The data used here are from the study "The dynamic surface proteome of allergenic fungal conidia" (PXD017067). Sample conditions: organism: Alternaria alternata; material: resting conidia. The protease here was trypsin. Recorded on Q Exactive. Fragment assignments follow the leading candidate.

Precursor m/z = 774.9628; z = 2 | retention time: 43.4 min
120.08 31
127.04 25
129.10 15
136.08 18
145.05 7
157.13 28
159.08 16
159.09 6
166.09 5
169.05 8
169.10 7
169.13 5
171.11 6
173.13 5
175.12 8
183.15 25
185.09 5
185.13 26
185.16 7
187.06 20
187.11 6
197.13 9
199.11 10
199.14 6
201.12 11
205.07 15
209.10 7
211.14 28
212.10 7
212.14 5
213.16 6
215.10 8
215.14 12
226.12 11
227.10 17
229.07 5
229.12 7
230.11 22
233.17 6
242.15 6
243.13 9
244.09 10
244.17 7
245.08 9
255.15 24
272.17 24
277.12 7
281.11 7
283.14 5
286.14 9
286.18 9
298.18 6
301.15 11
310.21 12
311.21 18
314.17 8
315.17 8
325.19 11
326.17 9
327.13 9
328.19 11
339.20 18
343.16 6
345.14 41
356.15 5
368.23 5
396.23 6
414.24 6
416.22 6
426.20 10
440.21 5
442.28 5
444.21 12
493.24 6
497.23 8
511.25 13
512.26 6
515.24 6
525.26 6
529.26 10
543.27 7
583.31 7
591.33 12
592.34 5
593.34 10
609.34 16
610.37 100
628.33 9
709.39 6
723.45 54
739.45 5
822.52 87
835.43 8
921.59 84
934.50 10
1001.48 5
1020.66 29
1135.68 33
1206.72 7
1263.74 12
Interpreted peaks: y1 175.12, y2 272.17, y4 442.28, y6 610.37, y7 723.45, y8 822.52, y9 921.59, y10 1020.66, y11 1135.68, y12 1206.72, y13 1263.74, b2 185.13, b3 286.18, b6 529.26, b7 628.33, y2-NH3 255.15, y3-NH3 368.23, y6-NH3 593.34, b4-H2O 325.19, b5-H2O 396.23, b6-H2O 511.25, b8-H2O 709.39, a2 157.13, int(TG) 159.08, int(PA) 169.10, int(GI) 171.11, int(IP-CO) 183.15, int(VI-CO) 185.16, int(DV-CO) 187.11, int(LT-H2O) 197.13, int(VV) 199.14, int(IP) 211.14, int(TGA-H2O) 212.10, int(VI) 213.16, int(DV) 215.10, int(LT) 215.14, int(PAG) 226.12, int(TGA) 230.11, int(AGI) 242.15, int(GAD) 244.09, int(ADV) 286.14, int(VIP) 310.21, int(DVV) 314.17, int(IPAG) 339.20, int(TGAD) 345.14
What it could be:
1) ALTGADVVVIPAGIPR, almost certain, 99%
Molecular formula: C70H121N19O20; Calculated monoisotopic mass: 1547.9035 Da; Intensity explained: 63%; Precursor neutral mass: 1547.911 Da; Residues the ladder does not order: A1-L2, P11-A12, G13-I14